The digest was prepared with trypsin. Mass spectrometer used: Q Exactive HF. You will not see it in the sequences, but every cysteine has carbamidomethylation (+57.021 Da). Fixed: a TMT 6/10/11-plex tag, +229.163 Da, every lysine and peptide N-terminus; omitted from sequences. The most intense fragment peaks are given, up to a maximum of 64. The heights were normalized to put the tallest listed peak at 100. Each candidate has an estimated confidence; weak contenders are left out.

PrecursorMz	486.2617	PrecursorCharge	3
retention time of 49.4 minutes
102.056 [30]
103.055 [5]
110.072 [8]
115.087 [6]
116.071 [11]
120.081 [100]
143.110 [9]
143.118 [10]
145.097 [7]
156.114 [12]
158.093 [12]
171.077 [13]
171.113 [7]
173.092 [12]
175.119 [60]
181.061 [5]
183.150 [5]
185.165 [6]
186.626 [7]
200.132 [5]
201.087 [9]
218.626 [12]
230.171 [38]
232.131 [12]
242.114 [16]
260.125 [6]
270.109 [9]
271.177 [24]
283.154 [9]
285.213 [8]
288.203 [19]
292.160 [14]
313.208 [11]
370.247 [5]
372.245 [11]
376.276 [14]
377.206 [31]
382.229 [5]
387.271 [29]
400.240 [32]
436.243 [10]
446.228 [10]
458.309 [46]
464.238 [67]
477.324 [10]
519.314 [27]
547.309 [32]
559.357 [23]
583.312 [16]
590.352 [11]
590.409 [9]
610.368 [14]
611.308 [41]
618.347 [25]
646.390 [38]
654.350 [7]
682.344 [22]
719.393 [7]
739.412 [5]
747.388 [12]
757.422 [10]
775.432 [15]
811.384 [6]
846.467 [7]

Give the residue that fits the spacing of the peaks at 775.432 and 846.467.
The distance between the peaks is 71.035, which fits the residue mass of alanine (A), 71.037.

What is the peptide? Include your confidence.
M(ox)SFAESTAVLR - secure

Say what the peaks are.
102.056: imm E
120.081: imm F
143.118: int. AV-CO
145.097: int. TA-CO
158.093: y1-NH3
171.113: int. AV
173.092: int. TA
175.119: y1
201.087: int. AE
230.171: tag ion
242.114: int. STA-H2O
260.125: int. STA
271.177: y2-NH3
288.203: y2
370.247: y3-NH3
377.206: b1
387.271: y3
400.240: b2-CH4SO
436.243: a2
446.228: b2-H2O
458.309: y4
464.238: b2
547.309: b3-CH4SO
559.357: y5
583.312: a3
611.308: b3
618.347: b4-CH4SO
646.390: y6
654.350: a4
682.344: b4
747.388: b5-CH4SO
757.422: y7-H2O
775.432: y7
811.384: b5
846.467: y8

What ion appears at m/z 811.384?
Peak m/z 811.384 -> b5: the first 5 residues (MSFAE), charge 1+.

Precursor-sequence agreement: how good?
The calculated value is m/z 486.2604, and the resulting error is +2.6 ppm.